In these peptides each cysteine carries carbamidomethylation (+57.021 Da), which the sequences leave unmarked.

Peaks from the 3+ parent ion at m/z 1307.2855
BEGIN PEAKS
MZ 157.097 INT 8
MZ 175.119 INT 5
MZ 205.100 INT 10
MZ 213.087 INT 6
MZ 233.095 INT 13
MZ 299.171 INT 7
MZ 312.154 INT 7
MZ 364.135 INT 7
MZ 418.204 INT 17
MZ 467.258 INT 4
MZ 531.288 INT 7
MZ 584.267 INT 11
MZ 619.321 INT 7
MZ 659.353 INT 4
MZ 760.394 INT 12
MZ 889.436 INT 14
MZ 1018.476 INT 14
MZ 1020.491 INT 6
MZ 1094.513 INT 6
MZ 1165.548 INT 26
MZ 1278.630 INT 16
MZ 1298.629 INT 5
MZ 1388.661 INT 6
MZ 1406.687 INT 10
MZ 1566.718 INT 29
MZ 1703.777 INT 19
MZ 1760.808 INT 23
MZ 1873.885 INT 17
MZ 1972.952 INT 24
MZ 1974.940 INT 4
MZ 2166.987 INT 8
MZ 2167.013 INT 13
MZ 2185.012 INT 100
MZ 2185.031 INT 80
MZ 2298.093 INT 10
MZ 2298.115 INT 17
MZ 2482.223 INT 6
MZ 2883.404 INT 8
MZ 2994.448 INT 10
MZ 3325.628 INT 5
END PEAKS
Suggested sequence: TMMACGGSIQTSVNALIPDVLGHCQLFEETQIGGER
Assignment confidence: secure
Modified residues: only the fixed ones | Molecular formula: C164H267N47O56S4 | Monoisotopic mass: 3918.8373 Da | Error: -0.7 ppm | Explained intensity: 71% | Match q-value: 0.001
Ions assigned:
* 175.119 = y1
* 418.204 = y4
* 531.288 = y5
* 760.394 = y7
* 889.436 = y8
* 1018.476 = y9
* 1165.548 = y10
* 1278.630 = y11
* 1406.687 = y12
* 1566.718 = y13
* 1703.777 = y14
* 1760.808 = y15
* 1873.885 = y16
* 1972.952 = y17
* 2185.031 = y19
* 2298.115 = y20
* 2482.223 = y22
* 2883.404 = y26
* 3325.628 = y31
* 233.095 = b2
* 364.135 = b3
* 2167.013 = y19-H2O
* 2994.448 = y27-NH3
* 205.100 = a2
* 213.087 = internal PD
* 299.171 = internal NAL
* 312.154 = internal PDV
* 619.321 = internal PDVLGH

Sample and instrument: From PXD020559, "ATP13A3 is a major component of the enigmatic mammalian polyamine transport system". The biological source of the sample is Cricetulus griseus. Conditions of this sample: strain: CHO cells; material: cells; extract: membrane fraction. Protease: trypsin. Instrument: Q Exactive HF. Where isotope peaks gave a fragment's charge, it was converted to its singly charged m/z.